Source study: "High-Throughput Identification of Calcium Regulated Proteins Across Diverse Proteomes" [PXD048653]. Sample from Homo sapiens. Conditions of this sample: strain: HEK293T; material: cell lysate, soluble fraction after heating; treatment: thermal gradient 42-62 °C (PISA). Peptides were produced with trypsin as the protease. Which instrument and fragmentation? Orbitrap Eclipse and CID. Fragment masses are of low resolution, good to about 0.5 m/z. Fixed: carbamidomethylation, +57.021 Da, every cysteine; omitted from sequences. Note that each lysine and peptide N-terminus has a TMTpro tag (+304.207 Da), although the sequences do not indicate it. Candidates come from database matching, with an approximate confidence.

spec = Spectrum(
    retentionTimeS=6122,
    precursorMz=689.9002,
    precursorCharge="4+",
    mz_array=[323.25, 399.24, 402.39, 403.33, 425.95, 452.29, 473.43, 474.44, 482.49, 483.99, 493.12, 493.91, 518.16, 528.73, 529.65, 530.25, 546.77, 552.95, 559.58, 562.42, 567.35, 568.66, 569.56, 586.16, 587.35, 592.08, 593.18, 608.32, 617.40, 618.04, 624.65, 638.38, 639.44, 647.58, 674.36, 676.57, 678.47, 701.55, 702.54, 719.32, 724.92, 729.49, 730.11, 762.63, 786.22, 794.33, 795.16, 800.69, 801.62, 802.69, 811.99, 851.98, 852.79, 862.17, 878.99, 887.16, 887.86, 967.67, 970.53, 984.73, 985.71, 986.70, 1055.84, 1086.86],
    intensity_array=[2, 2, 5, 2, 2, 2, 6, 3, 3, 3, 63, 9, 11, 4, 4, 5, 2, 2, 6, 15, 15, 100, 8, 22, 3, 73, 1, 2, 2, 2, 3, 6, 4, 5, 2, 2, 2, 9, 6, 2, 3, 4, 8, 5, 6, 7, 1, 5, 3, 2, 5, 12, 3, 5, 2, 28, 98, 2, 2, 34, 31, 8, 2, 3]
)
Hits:
1. KILATPPQEDAPSVDIANIR (prob. 0.99)
Mods: only the fixed ones
Mass error: -0.4 ppm
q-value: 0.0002
Protein: Transketolase (TKT, P29401)
Position in protein: 283-302
Organism: Homo sapiens
Stretches of unproven order: K1-A4, P6-E9, P12-S13, D15-I16, N18-R20
Assignments: 402.39 [y3], 473.43 [y4], 701.55 [y6], 800.69 [y7], 984.73 [y9], 493.12 [y9++], 528.73 [y10++], 586.16 [y11++], 862.17 [y16++], 518.16 [b4++], 568.66 [b5++], 851.98 [b10++], 887.16 [b11++], 967.67 [y9-NH3], 403.33 [y3 iso1], 474.44 [y4 iso1], 801.62 [y7 iso1]